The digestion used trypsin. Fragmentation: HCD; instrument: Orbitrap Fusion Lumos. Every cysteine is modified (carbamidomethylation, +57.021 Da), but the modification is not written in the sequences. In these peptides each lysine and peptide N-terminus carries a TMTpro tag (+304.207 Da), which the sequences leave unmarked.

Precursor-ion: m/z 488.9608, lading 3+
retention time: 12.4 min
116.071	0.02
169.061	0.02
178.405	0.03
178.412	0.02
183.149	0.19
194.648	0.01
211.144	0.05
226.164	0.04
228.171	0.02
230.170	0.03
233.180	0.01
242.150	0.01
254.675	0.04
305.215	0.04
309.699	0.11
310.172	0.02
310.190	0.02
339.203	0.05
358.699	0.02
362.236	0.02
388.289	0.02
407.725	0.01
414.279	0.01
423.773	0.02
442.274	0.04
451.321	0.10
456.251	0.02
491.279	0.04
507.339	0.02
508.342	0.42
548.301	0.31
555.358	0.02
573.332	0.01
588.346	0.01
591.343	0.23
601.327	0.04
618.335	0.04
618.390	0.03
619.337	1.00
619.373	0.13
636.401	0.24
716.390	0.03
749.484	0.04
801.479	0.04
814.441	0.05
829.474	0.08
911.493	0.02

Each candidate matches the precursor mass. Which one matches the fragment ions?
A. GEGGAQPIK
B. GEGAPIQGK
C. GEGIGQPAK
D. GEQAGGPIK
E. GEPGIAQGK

GEGAPIQGK, option B.

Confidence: 0.99
Annotated peaks: 619.34 -> b4, 508.34 -> y2, 548.30 -> b3, 636.40 -> y3, 591.34 -> a4, 183.15 -> int. PI-28, 619.37 -> y3-17, 451.32 -> y1, 829.47 -> b6, 211.14 -> int. PI, 339.20 -> int. PIQ, 491.28 -> b2, 801.48 -> a6, 601.33 -> b4-18, 226.16 -> y1^2, 305.22 -> intact tag, 749.48 -> y4, 254.68 -> y2^2, 618.39 -> y3-18, 716.39 -> b5, 310.19 -> y3-17^2, 423.77 -> y5^2, 362.24 -> b1, 242.15 -> int. IQ